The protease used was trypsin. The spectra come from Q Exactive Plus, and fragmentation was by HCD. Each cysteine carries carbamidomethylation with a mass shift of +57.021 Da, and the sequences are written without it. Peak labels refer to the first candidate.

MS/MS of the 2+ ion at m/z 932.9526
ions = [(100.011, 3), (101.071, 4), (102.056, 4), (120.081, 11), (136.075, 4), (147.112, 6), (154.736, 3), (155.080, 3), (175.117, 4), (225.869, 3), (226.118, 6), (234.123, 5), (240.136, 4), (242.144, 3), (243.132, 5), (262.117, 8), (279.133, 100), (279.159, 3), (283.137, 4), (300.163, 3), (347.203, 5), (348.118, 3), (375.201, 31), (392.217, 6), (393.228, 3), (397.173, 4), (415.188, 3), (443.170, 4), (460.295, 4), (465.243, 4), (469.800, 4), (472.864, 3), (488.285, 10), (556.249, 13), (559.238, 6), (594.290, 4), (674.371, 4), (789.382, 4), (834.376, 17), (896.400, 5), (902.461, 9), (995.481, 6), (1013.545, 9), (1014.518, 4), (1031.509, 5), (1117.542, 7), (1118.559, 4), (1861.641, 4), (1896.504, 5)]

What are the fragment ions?
279.133 -> y2; 375.201 -> b3; 834.376 -> y7; 556.249 -> internal PQGCL; 120.081 -> immonium F; 488.285 -> b4; 902.461 -> b7; 262.117 -> b2; 226.118 -> internal PQ; 392.217 -> y3; 243.132 -> internal IE; 347.203 -> a3; 1031.509 -> b8; 234.123 -> a2; 136.075 -> immonium Y; 443.170 -> internal PQGC; 102.056 -> immonium E; 101.071 -> immonium Q; 674.371 -> b5; 789.382 -> b6; 283.137 -> internal PQG

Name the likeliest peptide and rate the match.
NFLIWDIEPQGCLPY (confidence 99%)

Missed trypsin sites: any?
Missed cleavages: none.

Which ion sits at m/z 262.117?
m/z 262.117 is labelled b2, which refers to the first 2 residues (NF), charge 1+.

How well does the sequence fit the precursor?
The deviation from the calculated m/z of 932.9506 is +2.2 ppm.

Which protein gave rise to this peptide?
GDSL esterase/lipase (AXG93_1504s1270, A0A176VNT9), residues 208 to 222.